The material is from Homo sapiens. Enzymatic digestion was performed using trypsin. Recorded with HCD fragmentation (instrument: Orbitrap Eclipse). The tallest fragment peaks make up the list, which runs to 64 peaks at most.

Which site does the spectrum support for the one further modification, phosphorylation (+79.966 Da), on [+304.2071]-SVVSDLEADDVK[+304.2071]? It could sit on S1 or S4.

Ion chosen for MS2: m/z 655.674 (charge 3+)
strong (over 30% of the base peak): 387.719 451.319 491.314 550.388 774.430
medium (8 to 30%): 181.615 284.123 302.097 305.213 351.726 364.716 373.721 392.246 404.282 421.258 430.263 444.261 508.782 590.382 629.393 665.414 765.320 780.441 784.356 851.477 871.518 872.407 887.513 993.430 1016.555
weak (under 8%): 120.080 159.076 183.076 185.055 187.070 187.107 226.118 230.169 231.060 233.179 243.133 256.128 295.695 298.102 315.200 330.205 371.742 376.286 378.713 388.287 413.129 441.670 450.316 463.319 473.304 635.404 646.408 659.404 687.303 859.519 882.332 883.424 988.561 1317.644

The modification is assigned to S4: [+304.2071]-SVVS[+79.9663]DLEADDVK[+304.2071]. Localization to S4 is in line with b1 at 392.246, b2 at 491.314 and b3 at 590.382; localization to S1 is not.

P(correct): 0.99
Annotation: 159.076 [internal AD-CO], 187.070 [internal AD], 231.060 [internal DD], 243.133 [internal LE], 302.097 [internal ADD], 305.213 [cleaved tag], 392.246 [b1], 451.319 [y1], 463.319 [a2], 473.304 [b2-H2O], 491.314 [b2], 550.388 [y2], 590.382 [b3], 659.404 [b4-H3PO4], 665.414 [y3], 774.430 [b5-H3PO4], 780.441 [y4], 851.477 [y5], 872.407 [b5], 887.513 [b6-H3PO4], 1016.555 [b7-H3PO4], 1317.644 [b10-H3PO4]